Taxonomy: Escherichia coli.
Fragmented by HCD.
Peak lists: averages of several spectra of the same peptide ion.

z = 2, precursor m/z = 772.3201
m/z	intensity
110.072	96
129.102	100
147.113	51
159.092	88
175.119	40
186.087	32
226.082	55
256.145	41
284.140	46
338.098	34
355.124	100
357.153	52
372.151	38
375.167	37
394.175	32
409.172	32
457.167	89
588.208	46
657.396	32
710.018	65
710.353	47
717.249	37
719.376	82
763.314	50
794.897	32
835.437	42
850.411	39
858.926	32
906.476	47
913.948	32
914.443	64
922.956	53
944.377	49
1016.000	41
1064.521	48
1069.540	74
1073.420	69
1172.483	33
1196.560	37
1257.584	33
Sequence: QNEVENLEMHN[+0.9840]EG
Probability correct: 99%
Modified residues: deamidation on N11; Calculated mass: 1542.6257 Da; Intensity explained: 32%; Bond coverage: 6 of 12; Protein's organism: Escherichia coli
Identified fragments: immonium H at 110.072; b2-NH3 at 226.082; b3-NH3 at 355.124; b3 at 372.151; y4 at 457.167; y5 at 588.208; y6 at 717.249; precursor-H2O^2 at 763.314; y8 at 944.377; y9 at 1073.420; y10 at 1172.483